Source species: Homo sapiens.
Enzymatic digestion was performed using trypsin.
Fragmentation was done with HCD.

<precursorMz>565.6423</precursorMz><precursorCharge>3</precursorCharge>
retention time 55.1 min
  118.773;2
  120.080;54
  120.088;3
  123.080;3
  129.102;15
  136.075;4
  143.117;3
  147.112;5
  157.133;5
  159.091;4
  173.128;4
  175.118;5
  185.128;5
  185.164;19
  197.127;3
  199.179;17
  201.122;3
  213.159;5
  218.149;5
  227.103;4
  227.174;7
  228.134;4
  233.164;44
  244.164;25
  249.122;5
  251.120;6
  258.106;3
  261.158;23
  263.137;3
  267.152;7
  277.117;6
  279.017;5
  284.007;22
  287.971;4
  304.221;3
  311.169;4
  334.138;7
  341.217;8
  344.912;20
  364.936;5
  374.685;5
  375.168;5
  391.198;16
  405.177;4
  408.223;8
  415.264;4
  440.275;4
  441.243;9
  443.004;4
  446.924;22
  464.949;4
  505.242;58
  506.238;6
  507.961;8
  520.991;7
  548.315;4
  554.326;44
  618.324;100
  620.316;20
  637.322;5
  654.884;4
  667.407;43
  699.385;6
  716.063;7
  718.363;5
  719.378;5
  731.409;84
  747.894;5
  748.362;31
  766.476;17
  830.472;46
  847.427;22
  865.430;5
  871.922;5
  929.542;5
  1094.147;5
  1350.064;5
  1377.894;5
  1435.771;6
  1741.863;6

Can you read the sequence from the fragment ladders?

Since the precursor at m/z 565.6423 has charge 3+, its neutral mass is 1693.905 Da.

y ions in order from the C-terminus, measured from water plus a proton (19.018):
y1 147.112: +128.094 = K
y2 244.164: +97.052 = P
y3 391.198: +147.034 = M(+15.99)
y4 505.242: +114.044 = N
y5 618.324: +113.082 = L/I
y6 731.409: +113.085 = L/I
y7 830.472: +99.063 = V
y8 929.542: +99.070 = V
Last y ion to whole peptide (MH+): 765.37 = a stretch that the mass alone does not identify

b ions read from the N-terminal end; the starting point is a proton (1.007):
b2 261.158: +260.151 = a gap consistent with F + L/I
b3 408.223: +147.065 = F
b ion 865.430: +457.207 = a stretch that the mass alone does not identify

b 408.223 plus y 929.542 differs from the neutral mass plus two protons by 358.15 = a stretch that the mass alone does not identify

Together the steps give (260.151 Da)F(358.15 Da)VVLLNM(ox)PK, with each open stretch written as its mass. I and L are not distinguished.

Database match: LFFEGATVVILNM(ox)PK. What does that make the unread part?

- LF: calculated 260.152, observed 260.151
- EGAT: calculated 358.149, observed 358.15
The peptide's calculated mass is 1693.911 Da.

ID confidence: very high, 99%
Peak labels:
y1 +K 147.112
y2 +P 244.164
y3 +M(ox) 391.198
y4 +N 505.242
y5 +L 618.324
y6 +I 731.409
y7 +V 830.472
y8 +V 929.542
b2 +LF 261.158
b3 +F 408.223
b8 865.430
y1-H2O 129.102
y4-CH4SO 441.243
y5-CH4SO 554.326
y6-CH4SO 667.407
y7-CH4SO 766.476
b7-H2O 748.362
b8-H2O 847.427
a2 233.164
int(TV-CO) 173.128
int(VI-CO) 185.164
int(IL-CO) 199.179
int(TV) 201.122
int(VI) 213.159
int(IL) 227.174
int(LN) 228.134
int(FE-CO) 249.122
int(EGA) 258.106
int(FE) 277.117
int(FEG) 334.138
int(ILN) 341.217
int(LNM(ox)) 375.168
int(FEGA) 405.177
imm(F) 120.080